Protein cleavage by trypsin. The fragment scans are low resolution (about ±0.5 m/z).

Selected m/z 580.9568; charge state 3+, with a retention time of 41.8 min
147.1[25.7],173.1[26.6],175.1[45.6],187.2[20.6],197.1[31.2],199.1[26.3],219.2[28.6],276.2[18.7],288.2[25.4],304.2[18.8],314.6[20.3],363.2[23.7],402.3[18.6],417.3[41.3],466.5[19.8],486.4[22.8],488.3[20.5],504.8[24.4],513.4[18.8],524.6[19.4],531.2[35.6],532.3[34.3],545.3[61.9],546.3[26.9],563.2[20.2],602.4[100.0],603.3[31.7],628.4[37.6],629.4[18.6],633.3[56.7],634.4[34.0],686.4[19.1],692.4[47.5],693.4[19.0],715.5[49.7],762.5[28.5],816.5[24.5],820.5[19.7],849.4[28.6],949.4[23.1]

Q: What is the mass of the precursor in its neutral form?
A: The value is 1739.849 Da, the product of (m/z − 1.00728) and 3.

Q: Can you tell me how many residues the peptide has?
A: 14 residues in total.

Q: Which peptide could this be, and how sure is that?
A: M[+15.9949]KTQYEQTLAELNR (prob. 0.99)

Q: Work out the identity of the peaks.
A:
- 175.1: y1+
- 402.3: y3+
- 531.2: y4+
- 602.4: y5+
- 715.5: y6+
- 816.5: y7+
- 276.2: b2+
- 513.4: y4-H2O+
- 504.8: b8-H2O++
- 603.3: y5+ 13C

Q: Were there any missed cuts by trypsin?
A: Uncut after K2; total 1.

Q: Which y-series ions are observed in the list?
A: y1, y3, y4, y5, y6 and y7.